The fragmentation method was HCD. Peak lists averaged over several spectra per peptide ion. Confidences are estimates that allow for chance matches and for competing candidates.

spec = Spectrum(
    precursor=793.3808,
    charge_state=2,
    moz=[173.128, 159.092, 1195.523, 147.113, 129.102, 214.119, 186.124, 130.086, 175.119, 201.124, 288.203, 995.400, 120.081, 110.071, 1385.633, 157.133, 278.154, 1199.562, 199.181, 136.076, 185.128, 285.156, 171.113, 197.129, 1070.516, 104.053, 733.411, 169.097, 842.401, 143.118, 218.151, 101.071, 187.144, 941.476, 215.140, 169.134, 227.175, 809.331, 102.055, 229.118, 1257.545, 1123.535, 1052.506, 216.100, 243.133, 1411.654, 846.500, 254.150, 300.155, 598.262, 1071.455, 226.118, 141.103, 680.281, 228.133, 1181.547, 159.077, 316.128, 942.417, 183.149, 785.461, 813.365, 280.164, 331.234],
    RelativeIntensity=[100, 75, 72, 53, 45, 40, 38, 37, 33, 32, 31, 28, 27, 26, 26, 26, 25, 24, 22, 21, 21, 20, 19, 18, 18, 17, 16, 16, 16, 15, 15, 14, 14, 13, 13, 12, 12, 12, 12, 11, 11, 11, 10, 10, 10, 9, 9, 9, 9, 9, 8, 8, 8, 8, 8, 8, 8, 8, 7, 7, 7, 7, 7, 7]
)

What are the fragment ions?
{"y1": 147.113, "y2": 278.154, "y8": 842.401, "y9": 941.476, "y10": 1070.516, "y11": 1199.562, "y12": 1385.633, "b2": 201.124, "b11": 1195.523, "y1-H2O": 129.102, "y1-NH3": 130.086, "y10-H2O": 1052.506, "y11-H2O": 1181.547, "a2": 173.128, "GL-CO internal": 143.118, "GL internal": 171.113, "GGL internal": 228.133, "EV internal": 229.118, "WE internal": 316.128, "E immonium": 102.055, "M immonium": 104.053, "W immonium": 159.092}

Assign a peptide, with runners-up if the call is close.
TVWEEVSGGLDIMK and a sodium ion in place of a proton (+21.982 Da), position not fixed by the fragments - almost certain, 99%

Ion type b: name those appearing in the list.
b2 and b11.